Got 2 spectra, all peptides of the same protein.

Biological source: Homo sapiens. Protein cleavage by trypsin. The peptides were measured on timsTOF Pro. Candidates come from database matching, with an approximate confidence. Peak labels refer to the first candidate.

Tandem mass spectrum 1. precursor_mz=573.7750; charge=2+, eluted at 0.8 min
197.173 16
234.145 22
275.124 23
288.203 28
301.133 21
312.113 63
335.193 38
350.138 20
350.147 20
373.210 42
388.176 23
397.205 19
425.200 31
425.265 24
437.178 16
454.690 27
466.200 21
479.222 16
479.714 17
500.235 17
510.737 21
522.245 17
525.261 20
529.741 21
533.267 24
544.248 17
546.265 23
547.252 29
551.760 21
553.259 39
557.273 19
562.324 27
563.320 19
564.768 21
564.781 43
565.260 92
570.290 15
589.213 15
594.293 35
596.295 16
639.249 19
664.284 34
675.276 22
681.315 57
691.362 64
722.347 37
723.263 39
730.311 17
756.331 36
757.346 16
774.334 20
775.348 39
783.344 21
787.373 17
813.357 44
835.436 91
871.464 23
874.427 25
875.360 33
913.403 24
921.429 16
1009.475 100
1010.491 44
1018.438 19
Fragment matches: {"234.15": "y2", "335.19": "y3", "594.29": "y5", "722.35": "y6", "835.44": "y7", "1009.48": "y8", "312.11": "b2", "425.20": "b3", "553.26": "b4", "681.32": "b5", "913.40": "b7", "664.28": "b5-NH3", "397.21": "a3", "525.26": "a4", "564.77": "precursor-H2O++", "565.26": "precursor-NH3++"}
Match: HC[+71.0371]IQQMTSK
Reliability: 99%
Competing matches: none in contention

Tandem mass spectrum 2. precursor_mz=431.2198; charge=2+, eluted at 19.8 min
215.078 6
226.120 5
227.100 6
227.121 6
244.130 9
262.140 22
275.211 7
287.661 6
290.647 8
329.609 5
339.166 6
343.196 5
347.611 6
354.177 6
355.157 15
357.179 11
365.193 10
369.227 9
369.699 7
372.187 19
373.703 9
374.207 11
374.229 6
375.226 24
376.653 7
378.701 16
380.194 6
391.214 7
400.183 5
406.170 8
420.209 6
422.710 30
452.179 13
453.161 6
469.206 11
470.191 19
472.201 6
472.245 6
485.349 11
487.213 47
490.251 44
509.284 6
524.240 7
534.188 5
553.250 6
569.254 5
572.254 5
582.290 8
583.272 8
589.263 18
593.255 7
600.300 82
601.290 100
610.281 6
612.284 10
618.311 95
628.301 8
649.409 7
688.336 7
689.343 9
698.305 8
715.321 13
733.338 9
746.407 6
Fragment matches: {"262.14": "y2", "375.23": "y3", "490.25": "y4", "618.31": "y5", "746.41": "y6", "373.70": "y6++", "244.13": "b2", "372.19": "b3", "487.21": "b4", "600.30": "b5", "715.32": "b6", "472.25": "y4-H2O", "601.29": "y5-NH3", "365.19": "y6-NH3++", "226.12": "b2-H2O", "227.10": "b2-NH3", "354.18": "b3-H2O", "355.16": "b3-NH3", "469.21": "b4-H2O", "470.19": "b4-NH3", "582.29": "b5-H2O", "583.27": "b5-NH3", "698.31": "b6-NH3", "422.71": "precursor-NH3++", "357.18": "internal QDI", "472.20": "internal QDID"}
Match: DKQDIDK
Reliability: 99%
Competing matches: none in contention

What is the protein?
Septin-5 (SEPTIN5, Q99719).

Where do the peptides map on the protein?
DKQDIDK (16-22), HCIQQMTSK (310-318).

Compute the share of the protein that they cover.
16 of 369 residues (4%).